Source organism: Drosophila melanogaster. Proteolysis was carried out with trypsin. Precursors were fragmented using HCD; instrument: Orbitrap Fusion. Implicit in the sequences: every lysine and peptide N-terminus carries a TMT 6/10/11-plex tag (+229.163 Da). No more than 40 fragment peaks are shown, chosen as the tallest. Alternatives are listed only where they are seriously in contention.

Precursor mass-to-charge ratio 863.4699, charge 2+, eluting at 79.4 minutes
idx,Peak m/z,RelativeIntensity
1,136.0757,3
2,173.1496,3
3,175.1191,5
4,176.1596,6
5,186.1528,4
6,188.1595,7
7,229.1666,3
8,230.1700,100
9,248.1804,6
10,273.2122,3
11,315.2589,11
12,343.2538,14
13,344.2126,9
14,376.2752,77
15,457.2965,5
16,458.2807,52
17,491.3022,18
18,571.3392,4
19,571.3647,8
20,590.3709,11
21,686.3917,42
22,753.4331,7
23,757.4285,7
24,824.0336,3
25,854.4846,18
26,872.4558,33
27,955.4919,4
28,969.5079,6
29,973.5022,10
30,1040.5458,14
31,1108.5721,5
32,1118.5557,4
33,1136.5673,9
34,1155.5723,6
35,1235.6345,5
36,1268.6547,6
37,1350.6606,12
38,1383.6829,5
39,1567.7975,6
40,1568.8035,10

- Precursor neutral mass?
  1724.925 Da, from (m/z − 1.00728) × 2.

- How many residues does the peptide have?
  Residue count: 11.

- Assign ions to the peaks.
  136.0757 is imm(Y) | 230.1700 is cleaved tag | 315.2589 is a1 | 343.2538 is b1 | 376.2752 is y1 | 458.2807 is b2 | 491.3022 is y2 | 571.3647 is b3 | 590.3709 is y3 | 686.3917 is b4 | 753.4331 is y4 | 757.4285 is b5 | 854.4846 is y5 | 872.4558 is b6 | 955.4919 is b7-H2O | 969.5079 is y6 | 973.5022 is b7 | 1040.5458 is y7 | 1108.5721 is a8 | 1118.5557 is b8-H2O | 1136.5673 is b8 | 1155.5723 is y8 | 1235.6345 is b9 | 1268.6547 is y9 | 1350.6606 is b10 | 1383.6829 is y10

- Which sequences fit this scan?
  {"LDLDADTYVDK": 0.99}